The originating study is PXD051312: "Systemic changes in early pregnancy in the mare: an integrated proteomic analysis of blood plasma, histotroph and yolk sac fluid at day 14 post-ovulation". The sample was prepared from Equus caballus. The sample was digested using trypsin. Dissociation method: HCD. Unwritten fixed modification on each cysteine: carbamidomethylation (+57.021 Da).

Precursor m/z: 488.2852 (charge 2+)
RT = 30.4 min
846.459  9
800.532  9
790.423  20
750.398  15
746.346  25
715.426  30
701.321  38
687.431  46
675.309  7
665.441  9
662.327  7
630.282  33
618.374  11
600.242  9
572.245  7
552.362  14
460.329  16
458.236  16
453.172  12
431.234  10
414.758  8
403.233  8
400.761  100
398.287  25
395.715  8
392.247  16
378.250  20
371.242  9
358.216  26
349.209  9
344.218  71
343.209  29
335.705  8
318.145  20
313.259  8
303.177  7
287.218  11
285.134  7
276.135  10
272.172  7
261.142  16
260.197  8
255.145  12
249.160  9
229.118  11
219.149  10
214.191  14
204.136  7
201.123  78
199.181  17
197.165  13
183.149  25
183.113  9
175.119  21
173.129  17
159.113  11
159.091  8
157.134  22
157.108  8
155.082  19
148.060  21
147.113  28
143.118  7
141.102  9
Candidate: RLKPGYLE
Estimated confidence: uncertain
Neutral mass: 974.556 Da
Peak annotations:
846.459  9 = none
800.532  9 = none
790.423  20 = none
750.398  15 = none
746.346  25 = none
715.426  30 = b6
701.321  38 = none
687.431  46 = a6
675.309  7 = none
665.441  9 = none
662.327  7 = none
630.282  33 = none
618.374  11 = none
600.242  9 = none
572.245  7 = none
552.362  14 = b5
460.329  16 = none
458.236  16 = none
453.172  12 = none
431.234  10 = none
414.758  8 = b7++
403.233  8 = none
400.761  100 = none
398.287  25 = b3
395.715  8 = none
392.247  16 = none
378.250  20 = none
371.242  9 = none
358.216  26 = b6++
349.209  9 = b6-H2O++
344.218  71 = none
343.209  29 = none
335.705  8 = none
318.145  20 = none
313.259  8 = none
303.177  7 = none
287.218  11 = none
285.134  7 = none
276.135  10 = none
272.172  7 = none
261.142  16 = y2
260.197  8 = none
255.145  12 = none
249.160  9 = none
229.118  11 = none
219.149  10 = none
214.191  14 = none
204.136  7 = none
201.123  78 = none
199.181  17 = none
197.165  13 = none
183.149  25 = none
183.113  9 = none
175.119  21 = none
173.129  17 = none
159.113  11 = none
159.091  8 = none
157.134  22 = none
157.108  8 = none
155.082  19 = none
148.060  21 = y1
147.113  28 = none
143.118  7 = none
141.102  9 = none